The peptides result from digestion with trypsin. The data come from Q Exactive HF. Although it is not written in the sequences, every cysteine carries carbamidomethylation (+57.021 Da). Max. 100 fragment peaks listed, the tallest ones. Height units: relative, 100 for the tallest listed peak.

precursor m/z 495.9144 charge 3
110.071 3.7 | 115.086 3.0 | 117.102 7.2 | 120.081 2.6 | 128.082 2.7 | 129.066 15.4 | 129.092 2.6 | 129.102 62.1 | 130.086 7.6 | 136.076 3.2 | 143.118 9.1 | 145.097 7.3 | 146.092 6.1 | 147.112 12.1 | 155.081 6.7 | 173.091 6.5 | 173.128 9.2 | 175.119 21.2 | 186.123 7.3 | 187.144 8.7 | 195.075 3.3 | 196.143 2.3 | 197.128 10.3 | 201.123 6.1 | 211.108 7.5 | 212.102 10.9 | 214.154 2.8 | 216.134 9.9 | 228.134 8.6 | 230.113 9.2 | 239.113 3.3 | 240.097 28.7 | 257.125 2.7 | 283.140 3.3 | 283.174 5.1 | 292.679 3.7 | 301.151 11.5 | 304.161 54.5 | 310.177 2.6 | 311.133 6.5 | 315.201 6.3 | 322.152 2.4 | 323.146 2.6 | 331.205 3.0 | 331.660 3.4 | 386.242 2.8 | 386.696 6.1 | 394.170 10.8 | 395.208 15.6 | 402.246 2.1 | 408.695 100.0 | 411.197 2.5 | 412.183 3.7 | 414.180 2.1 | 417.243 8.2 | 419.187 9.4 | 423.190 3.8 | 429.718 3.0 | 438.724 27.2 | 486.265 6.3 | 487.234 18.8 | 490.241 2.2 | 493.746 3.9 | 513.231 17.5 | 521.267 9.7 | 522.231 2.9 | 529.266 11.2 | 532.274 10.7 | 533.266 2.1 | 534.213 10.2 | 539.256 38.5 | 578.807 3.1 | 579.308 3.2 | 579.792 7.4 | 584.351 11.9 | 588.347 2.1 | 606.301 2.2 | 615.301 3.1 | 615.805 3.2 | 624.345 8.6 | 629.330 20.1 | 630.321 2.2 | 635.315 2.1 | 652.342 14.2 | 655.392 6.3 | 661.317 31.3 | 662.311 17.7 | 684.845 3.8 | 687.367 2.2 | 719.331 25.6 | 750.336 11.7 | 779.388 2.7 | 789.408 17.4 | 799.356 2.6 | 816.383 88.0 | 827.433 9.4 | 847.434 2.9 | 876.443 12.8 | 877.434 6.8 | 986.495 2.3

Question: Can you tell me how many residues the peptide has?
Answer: 14 amino acid residues.

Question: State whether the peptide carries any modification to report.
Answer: No modifications to list.

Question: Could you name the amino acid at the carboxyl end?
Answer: Arginine, symbol R.

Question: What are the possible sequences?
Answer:
- QQATAGIPGKDDER [99%]

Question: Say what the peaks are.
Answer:
129.066 → internal AG
145.097 → internal AT-CO
155.081 → internal PG
173.091 → internal AT
175.119 → y(1)
186.123 → internal GK
212.102 → internal TAG-H2O
230.113 → internal TAG
239.113 → b(2)-H2O
240.097 → b(2)-NH3
257.125 → b(2)
283.140 → internal QAT-H2O
283.174 → internal PGK
301.151 → internal QAT
304.161 → y(2)
311.133 → b(3)-NH3
323.146 → y(5)-NH3++
331.660 → y(5)++
408.695 → y(7)++
411.197 → b(4)-H2O
412.183 → b(4)-NH3
419.187 → y(3)
490.241 → p-NH3+++
493.746 → y(9)++
513.231 → internal PGKDD
529.266 → y(10)++
534.213 → y(4)
539.256 → b(6)-H2O
579.792 → y(11)++
606.301 → y(12)-H2O++
615.301 → y(12)++
615.805 → y(12)++ isotope
652.342 → b(7)-H2O
662.311 → y(5)
719.331 → y(6)
799.356 → y(7)-NH3
816.383 → y(7)
986.495 → y(9)

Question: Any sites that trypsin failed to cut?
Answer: The peptide has 1, after K10.

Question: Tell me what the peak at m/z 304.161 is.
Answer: m/z: 304.161 | Ion: y(2) | Description: the last 2 residues (ER), charge 1+